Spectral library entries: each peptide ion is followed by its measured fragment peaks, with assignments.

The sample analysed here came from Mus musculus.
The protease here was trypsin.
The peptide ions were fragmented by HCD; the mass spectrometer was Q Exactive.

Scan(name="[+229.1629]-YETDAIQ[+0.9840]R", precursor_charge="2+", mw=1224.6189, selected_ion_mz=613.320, mz=[102.055,112.087,115.087,116.071,136.076,142.086,154.061,157.134,158.092,158.118,170.118,172.072,175.119,176.160,184.133,185.129,186.076,186.153,188.128,188.160,200.128,226.119,230.170,244.155,252.097,269.124,274.165,287.135,302.196,304.162,317.171,329.171,330.141,343.254,365.239,373.197,375.134,375.249,377.192,393.234,414.173,419.124,472.297,488.283,491.775,494.283,522.277,573.345,601.340,672.379,704.359,720.339,738.351,801.418,809.388,818.446,834.403,894.474,922.472,996.462,1051.489,1052.488,1068.503,1070.509], relInt=[12,9,7,21,5,5,7,5,12,29,5,7,100,6,4,5,23,6,17,7,5,8,60,5,5,15,6,12,5,18,6,4,15,5,9,8,4,6,5,15,17,4,11,78,5,4,16,4,17,13,7,4,62,11,40,5,4,5,8,5,5,5,15,21], ann=["immonium E","immonium R-NH3","","","immonium Y","","","internal AI-CO","y1-NH3","","","","y1","","","internal AI","","","","","","","intact tag","","","","","y2-NH3","","y2","","","","","a1","","","","","b1","","","","y4","","a2","b2","","","","y6","b4-H2O","b4","","b5","","","a6","b6","","","","",""])
Certainty: near certain